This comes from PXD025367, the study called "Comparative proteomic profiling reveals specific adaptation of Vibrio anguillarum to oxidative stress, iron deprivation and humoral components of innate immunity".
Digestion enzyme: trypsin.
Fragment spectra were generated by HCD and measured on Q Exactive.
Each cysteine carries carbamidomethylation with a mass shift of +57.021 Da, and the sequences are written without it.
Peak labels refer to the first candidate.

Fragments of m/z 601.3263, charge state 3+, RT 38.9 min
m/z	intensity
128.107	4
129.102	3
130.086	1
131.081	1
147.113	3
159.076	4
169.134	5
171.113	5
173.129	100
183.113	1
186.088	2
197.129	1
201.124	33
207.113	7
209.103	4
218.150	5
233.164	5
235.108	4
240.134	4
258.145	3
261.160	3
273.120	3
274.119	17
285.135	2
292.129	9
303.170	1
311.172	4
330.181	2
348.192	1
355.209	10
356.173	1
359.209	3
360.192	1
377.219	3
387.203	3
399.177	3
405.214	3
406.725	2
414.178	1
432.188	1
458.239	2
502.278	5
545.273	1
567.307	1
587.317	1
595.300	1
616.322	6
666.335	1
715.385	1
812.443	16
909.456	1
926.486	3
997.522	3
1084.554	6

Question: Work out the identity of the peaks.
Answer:
ion	m/z
y1-H2O	129.102
y1-NH3	130.086
int SA-CO	131.081
y1	147.113
int SA	159.076
int PV-CO	169.134
int IG	171.113
a2	173.129
b2-H2O	183.113
int AN	186.088
int PV	197.129
b2	201.124
int SF-CO	207.113
int HA	209.103
y2	218.150
int FL-CO	233.164
int SF	235.108
int IGS-H2O	240.134
int IGS	258.145
int FL	261.160
int SAN	273.120
int GSF-H2O	274.119
int FH	285.135
int GSF	292.129
int NPV	311.172
int SFL-H2O	330.181
int SFL	348.192
y3	355.209
int FHA	356.173
int NFH	399.177
int IGSF	405.214
y7 2+	406.725
int PVNF	458.239
y4	502.278
b6-H2O	587.317
int PVNFH	595.300
y5	616.322
int PVNFHA	666.335
y6	715.385
y7	812.443
y8-NH3	909.456
y8	926.486
y9	997.522
y10	1084.554

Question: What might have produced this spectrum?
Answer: SLIGSFLSANPVNFHAK (0.99)

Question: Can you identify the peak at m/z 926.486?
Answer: The peak at m/z 926.486 is y8: the last 8 residues (NPVNFHAK), charge 1+.

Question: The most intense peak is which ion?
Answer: The peak at m/z 173.129 is the ion a2, which here means the first 2 residues (SL), charge 1+, minus CO.

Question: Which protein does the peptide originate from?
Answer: Aminopeptidase N (EAY07_11180, A0AAW4AYD5), residues 781 to 797 (other genes whose proteins hold it: 4).